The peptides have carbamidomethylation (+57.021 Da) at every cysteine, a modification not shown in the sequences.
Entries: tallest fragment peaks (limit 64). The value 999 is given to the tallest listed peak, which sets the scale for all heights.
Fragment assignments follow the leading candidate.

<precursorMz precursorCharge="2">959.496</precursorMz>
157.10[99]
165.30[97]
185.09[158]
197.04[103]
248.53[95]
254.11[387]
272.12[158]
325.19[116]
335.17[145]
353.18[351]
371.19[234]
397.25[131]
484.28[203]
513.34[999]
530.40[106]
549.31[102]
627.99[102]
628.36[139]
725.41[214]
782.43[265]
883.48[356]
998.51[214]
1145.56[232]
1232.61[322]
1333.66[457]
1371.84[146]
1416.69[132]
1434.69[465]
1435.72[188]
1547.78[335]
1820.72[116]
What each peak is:
513.34	y5
628.36	y6 +N[Deamidated]
725.41	y7 +P
782.43	y8 +G
883.48	y9 +T
998.51	y10 +D
1145.56	y11 +F
1232.61	y12 +S
1333.66	y13 +T
1434.69	y14 +T
1547.78	y15 +L
185.09	b2 +SP
272.12	b3 +S
371.19	b4 +V
484.28	b5 +L
1416.69	y14-H2O
254.11	b3-H2O
353.18	b4-H2O
157.10	a2
Assignment: SPSVLTTSFDTGPN[Deamidated]GPIVK 0.99
Modified residues: deamidation on N14; Chemical formula: C85H136N20O30; Calculated mass: 1916.9731 Da; Explained intensity: 80%; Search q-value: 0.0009; Protein: Isochorismatase-like domain-containing protein (ASPBRDRAFT_66469, A0A1L9UFA3); Location: 52-70; Taxon: Aspergillus brasiliensis; Neutral mass: 1916.977 Da

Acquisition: The biological source of the sample is Aspergillus brasiliensis CBS 101740. Recorded for this sample: strain: CBS 101740; material: conidia; treatment: pulsed light; dose: 1.24 J/cm2. The peptides come from proteins digested with trypsin. The data come from Q Exactive HF.